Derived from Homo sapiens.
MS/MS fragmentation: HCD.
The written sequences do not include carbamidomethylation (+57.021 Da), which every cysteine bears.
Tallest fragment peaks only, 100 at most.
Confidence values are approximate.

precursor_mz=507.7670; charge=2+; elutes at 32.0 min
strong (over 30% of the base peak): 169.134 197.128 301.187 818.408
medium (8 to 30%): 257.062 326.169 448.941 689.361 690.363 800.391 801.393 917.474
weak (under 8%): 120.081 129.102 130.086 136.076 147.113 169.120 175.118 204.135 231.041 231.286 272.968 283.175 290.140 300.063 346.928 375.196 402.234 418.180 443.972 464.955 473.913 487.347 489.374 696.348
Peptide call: PVETWTPGK [very high, 99%]
PTMs: none | Formula: C47H71N11O14 | Calculated monoisotopic mass: 1013.5182 Da | Precursor mass error: +1.2 ppm | Bond coverage: 7 of 8 | Protein's organism: Homo sapiens
Interpreted peaks: 169.134 a2, 301.187 y3, 818.408 y7, 197.128 b2, 917.474 y8, 689.361 y6, 326.169 b3, 800.391 y7-H2O, 129.102 y1-H2O, 402.234 y4, 283.175 y3-H2O, 147.113 y1, 204.135 y2, 130.086 y1-NH3